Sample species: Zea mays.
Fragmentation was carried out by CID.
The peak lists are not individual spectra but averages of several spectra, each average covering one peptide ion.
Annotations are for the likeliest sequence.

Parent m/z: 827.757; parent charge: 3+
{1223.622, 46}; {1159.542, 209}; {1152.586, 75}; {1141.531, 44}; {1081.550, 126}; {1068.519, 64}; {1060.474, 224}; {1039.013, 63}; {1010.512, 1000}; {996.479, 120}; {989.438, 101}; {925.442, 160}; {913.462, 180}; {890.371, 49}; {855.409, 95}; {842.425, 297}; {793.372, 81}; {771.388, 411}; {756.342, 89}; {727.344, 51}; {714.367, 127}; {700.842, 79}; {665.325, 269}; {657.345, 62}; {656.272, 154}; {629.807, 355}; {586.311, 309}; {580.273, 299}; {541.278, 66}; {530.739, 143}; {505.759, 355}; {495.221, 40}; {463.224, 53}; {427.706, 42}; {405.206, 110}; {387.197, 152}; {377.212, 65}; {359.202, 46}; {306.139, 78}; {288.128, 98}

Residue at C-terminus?
Lysine [K].

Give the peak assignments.
586.311 → y6+
657.345 → y7+
714.367 → y8+
771.388 → y9+
842.425 → y10+
913.462 → y11+
1010.512 → y12+
505.759 → y12++
1081.550 → y13+
541.278 → y13++
1152.586 → y14+
1223.622 → y15+
1039.013 → y25++
306.139 → b3+
405.206 → b4+
890.371 → b10+
989.438 → b11+
1060.474 → b12+
1159.542 → b13+
288.128 → b3-H2O+
387.197 → b4-H2O+
1141.531 → b13-H2O+
377.212 → a4+

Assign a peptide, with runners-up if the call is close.
FASVPC(+57.02)GGGGVAVVAAAPAAGGAPAAEAK
ID confidence: secure
Competing matches: n/a

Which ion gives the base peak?
The signal at m/z 1010.512 is annotated y12+: the last 12 residues (PAAGGAPAAEAK), charge 1+.

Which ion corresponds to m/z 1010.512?
The peak at m/z 1010.512 is assigned to y12+, which represents the last 12 residues (PAAGGAPAAEAK), charge 1+.

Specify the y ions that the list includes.
y6, y7, y8, y9, y10, y11, y12, y13, y14, y15 and y25.